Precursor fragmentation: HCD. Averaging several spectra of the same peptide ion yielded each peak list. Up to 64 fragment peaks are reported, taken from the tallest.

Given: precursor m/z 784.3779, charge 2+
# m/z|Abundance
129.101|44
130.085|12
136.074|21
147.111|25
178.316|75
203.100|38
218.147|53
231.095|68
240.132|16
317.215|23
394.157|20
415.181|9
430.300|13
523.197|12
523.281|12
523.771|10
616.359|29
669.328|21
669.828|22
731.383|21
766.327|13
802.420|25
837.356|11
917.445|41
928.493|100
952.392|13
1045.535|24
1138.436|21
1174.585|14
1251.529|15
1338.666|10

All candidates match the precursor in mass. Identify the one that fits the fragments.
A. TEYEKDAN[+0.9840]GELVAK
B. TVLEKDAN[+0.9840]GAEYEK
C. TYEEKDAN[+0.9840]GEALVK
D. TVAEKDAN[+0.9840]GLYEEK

Best fit: A
Matched fragment ions of the b and y series: 20 for A, 1 for B, 15 for C and 1 for D.

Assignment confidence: 0.99
Fragment matches: y1-H2O = 129.101 | y1-NH3 = 130.085 | imm Y = 136.074 | y1 = 147.111 | a2 = 203.100 | y2 = 218.147 | b2 = 231.095 | y3 = 317.215 | b3 = 394.157 | internal-N[+0.9840]GEL = 415.181 | y4 = 430.300 | b4 = 523.197 | y10^2 = 523.281 | y6 = 616.359 | y12^2 = 669.328 | y12^2 M+1 = 669.828 | y7 = 731.383 | b6 = 766.327 | y8 = 802.420 | b7 = 837.356 | y9 = 917.445 | b8 = 952.392 | y10 = 1045.535 | b10 = 1138.436 | y11 = 1174.585 | b11 = 1251.529